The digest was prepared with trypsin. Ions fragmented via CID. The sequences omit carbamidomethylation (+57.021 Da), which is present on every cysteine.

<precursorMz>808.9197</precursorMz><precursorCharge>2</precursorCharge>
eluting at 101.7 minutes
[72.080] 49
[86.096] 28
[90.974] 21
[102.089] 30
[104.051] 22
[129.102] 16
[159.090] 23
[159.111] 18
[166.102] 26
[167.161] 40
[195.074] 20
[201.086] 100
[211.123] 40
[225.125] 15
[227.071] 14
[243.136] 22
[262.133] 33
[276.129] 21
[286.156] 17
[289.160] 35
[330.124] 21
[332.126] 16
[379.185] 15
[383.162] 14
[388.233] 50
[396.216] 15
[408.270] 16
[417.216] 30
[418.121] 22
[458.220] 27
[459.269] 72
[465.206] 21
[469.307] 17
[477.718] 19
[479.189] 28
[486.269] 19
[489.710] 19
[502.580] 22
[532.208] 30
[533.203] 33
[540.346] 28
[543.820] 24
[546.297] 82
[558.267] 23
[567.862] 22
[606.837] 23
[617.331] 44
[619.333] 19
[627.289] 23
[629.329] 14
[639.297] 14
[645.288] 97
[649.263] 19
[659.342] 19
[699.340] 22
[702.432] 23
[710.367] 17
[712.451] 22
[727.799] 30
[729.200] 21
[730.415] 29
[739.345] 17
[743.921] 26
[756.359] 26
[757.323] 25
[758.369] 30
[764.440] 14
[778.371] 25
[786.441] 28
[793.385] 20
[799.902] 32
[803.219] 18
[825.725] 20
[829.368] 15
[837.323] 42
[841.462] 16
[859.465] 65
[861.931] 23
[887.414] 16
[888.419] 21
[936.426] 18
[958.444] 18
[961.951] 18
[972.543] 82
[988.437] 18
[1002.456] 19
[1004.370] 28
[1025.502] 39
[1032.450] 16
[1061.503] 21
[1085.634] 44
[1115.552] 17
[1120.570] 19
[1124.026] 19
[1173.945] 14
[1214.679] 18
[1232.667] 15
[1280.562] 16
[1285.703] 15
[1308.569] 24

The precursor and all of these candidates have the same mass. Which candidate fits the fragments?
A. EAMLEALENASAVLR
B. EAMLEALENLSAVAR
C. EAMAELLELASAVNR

The answer is C.

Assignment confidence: 0.98
Fragment annotation: 201.086 [b2] | 645.288 [b6] | 546.297 [y5] | 972.543 [y9] | 459.269 [y4] | 859.465 [y8] | 388.233 [y3] | 72.080 [imm(V)] | 1085.634 [y10] | 617.331 [y6] | 289.160 [y2] | 799.902 [p-H2O 2+] | 758.369 [b7] | 532.208 [b5] | 730.415 [y7] | 86.096 [imm(L/I)] | 627.289 [b6-H2O] | 104.051 [imm(M)] | 1214.679 [y11] | 332.126 [b3] | 887.414 [b8] | 841.462 [y8-H2O] | 1285.703 [y12]